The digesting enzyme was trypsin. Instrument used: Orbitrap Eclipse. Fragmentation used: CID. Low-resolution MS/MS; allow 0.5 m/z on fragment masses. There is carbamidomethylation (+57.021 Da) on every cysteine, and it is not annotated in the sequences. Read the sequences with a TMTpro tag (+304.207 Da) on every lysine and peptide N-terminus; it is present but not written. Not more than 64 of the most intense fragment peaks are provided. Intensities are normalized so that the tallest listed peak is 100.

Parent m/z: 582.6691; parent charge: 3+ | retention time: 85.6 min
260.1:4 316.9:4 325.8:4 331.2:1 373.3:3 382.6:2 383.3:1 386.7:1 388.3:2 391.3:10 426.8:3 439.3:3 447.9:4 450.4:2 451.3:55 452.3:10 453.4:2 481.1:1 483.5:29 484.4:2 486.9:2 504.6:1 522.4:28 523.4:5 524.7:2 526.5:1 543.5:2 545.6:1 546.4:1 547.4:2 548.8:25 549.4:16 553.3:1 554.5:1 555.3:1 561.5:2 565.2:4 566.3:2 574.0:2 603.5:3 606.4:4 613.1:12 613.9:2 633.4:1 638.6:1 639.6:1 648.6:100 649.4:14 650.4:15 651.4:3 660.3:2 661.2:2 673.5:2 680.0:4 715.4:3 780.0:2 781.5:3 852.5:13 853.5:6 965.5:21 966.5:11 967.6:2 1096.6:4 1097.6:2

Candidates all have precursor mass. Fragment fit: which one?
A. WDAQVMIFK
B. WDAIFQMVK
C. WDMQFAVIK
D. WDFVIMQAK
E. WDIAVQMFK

D
Matched b and y ions per candidate: 2 for A, 2 for B, 2 for C, 11 for D and 2 for E.

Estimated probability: 99%
Annotation: 325.8: y3²⁺, 391.3: y4²⁺, 426.8: b4²⁺, 447.9: y5²⁺, 451.3: y1, 452.3: y1 M+1, 483.5: b5²⁺, 522.4: y2, 523.4: y2 M+1, 548.8: b6²⁺, 606.4: b2, 613.1: b7²⁺, 648.6: b8²⁺, 650.4: y3, 651.4: y3 M+1, 781.5: y4, 852.5: b4, 853.5: b4 M+1, 965.5: b5, 966.5: b5 M+1, 1096.6: b6, 1097.6: b6 M+1